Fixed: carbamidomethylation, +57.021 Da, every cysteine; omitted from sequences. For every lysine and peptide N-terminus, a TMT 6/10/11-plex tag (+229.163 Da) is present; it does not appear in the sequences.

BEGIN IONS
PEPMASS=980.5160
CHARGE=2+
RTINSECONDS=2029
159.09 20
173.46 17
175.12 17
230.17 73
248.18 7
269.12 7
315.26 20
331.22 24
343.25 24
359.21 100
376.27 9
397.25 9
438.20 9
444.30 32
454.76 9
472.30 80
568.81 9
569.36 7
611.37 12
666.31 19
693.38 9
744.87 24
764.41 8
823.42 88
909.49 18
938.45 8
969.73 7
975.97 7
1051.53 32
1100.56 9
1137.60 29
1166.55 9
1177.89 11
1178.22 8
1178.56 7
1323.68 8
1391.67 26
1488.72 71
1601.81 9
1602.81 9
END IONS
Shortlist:
1) ELPPQDIDWWYIR | 90%
PTMs: only the fixed ones | Formula: C91[13C]4H135N20[15N]O24 | Monoisotopic mass: 1959.0093 Da | Precursor error: +4.1 ppm | Share of listed intensity explained: 79% | Bond coverage: 9 of 12 | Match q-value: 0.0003 | Protein match: 40S ribosomal protein S19-like protein (CTHT_0071200, G0SFK8) | Species: Chaetomium thermophilum | Measured neutral mass: 1959.017 Da | Order not shown by the fragments: P4-Q5, W10-I12
Assigned peaks:
175.12	y1 +R
823.42	y5
938.45	y6 +D
1051.53	y7 +I
1166.55	y8 +D
1391.67	y10 +PQ
1488.72	y11 +P
744.87	y11^2
1601.81	y12 +L
359.21	b1 +E
472.30	b2 +L
909.49	b6
1137.60	b8 +ID
1323.68	b9 +W
331.22	a1
444.30	a2
438.20	internal PPQD
666.31	internal PPQDID
159.09	imm(W)
230.17	whole tag
1602.81	y12 iso1

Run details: Sample: Thermochaetoides thermophila. Experimental condition: strain: CGMCC 3.17990; material: mycelium; medium: CCM medium; time: 3 days growth; temperature: 30, 50 and 55 °C mixed in one TMT set; fraction: 1. The proteins had been digested by trypsin. Spectra were recorded on Q Exactive Plus using HCD fragmentation.